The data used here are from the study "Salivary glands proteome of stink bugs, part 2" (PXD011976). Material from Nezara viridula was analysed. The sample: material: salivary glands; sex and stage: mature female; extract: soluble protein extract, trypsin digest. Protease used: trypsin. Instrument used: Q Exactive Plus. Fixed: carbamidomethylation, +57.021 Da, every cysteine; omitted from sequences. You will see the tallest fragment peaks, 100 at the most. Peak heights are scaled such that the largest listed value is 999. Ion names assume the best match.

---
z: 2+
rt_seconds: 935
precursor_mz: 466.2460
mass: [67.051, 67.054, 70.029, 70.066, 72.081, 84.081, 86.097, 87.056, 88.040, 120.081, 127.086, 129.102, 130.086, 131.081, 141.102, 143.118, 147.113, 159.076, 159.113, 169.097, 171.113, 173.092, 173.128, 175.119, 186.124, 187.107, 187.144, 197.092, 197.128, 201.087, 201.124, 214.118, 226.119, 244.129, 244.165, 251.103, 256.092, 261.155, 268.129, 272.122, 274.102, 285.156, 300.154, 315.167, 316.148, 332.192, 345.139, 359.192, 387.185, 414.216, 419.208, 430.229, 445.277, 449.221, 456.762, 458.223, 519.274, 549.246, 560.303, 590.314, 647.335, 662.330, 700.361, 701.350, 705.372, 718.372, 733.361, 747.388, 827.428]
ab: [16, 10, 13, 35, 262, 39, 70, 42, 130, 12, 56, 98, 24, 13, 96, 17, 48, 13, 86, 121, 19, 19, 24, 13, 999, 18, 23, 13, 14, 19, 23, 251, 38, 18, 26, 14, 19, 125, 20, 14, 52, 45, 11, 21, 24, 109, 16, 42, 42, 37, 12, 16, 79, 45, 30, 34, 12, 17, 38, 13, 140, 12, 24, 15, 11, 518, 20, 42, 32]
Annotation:
* 147.113 = y1 +K
* 261.155 = y2 +N
* 332.192 = y3 +A
* 445.277 = y4 +I
* 560.303 = y5 +D
* 647.335 = y6 +S
* 718.372 = y7 +A
* 214.118 = b2 +NV
* 285.156 = b3 +A
* 129.102 = y1-H2O
* 130.086 = y1-NH3
* 244.129 = y2-NH3
* 315.167 = y3-NH3
* 700.361 = y7-H2O
* 701.350 = y7-NH3
* 197.092 = b2-NH3
* 268.129 = b3-NH3
* 87.056 = a1
* 186.124 = a2
* 131.081 = internal AS-CO
* 143.118 = internal VA-CO
* 159.076 = internal AS
* 171.113 = internal VA
* 256.092 = internal ASD-H2O
* 274.102 = internal ASD
* 300.154 = internal DIA
* 316.148 = internal SDI
* 387.185 = internal ASDI
* 72.081 = Imm-V
* 84.081 = Imm-K-NH3
* 86.097 = Imm-L/I
* 88.040 = Imm-D
Leading candidate: NVASDIANK
P(correct): 0.99
Error: +0.4 ppm
Matched intensity: 76%
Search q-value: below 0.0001
Source protein: SRP54-type proteins GTP-binding domain-containing protein (NEZAVI_LOCUS11677, A0A9P0HJP5)
Protein's organism: Nezara viridula
Precursor neutral mass: 930.477 Da
Order not fixed by the main ion series: N1-V2